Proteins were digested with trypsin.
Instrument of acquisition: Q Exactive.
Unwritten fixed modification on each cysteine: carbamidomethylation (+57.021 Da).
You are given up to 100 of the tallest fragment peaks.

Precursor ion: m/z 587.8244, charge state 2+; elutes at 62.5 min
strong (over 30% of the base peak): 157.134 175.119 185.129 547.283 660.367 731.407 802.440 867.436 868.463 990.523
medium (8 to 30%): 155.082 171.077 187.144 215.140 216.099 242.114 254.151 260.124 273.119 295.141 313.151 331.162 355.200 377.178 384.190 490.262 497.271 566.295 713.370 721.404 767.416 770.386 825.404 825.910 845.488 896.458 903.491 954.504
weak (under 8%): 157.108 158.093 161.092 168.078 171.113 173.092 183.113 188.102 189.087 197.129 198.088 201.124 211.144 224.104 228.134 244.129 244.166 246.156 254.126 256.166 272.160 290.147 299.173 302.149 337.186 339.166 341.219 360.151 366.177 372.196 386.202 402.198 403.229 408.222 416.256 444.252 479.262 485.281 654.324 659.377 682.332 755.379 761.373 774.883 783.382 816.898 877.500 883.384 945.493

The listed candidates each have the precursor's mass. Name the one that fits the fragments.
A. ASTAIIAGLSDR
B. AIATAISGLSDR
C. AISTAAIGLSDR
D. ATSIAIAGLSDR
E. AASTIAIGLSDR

AISTAAIGLSDR, candidate C. How many b and y ions match? 9 for A, 8 for B, 12 for C, 10 for D and 9 for E.

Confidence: 0.99
Ion assignments:
internal-TA-H2O 155.082
y1-H2O 157.108
a2 157.134
y1-NH3 158.093
internal-ST-CO 161.092
internal-ST-H2O 171.077
internal-IG 171.113
internal-TA 173.092
y1 175.119
internal-IS-H2O 183.113
b2 185.129
internal-ST 189.087
internal-IS 201.124
internal-STA-H2O 242.114
internal-TAA 244.129
a3 244.166
b3-H2O 254.151
internal-AAI 256.166
internal-STA 260.124
b3 272.160
y2-NH3 273.119
y2 290.147
internal-STAA 331.162
b4-H2O 355.200
y3-NH3 360.151
y3 377.178
y4 490.262
b6-H2O 497.271
y5 547.283
y6 660.367
y7 731.407
y8 802.440
y9 903.491
y10 990.523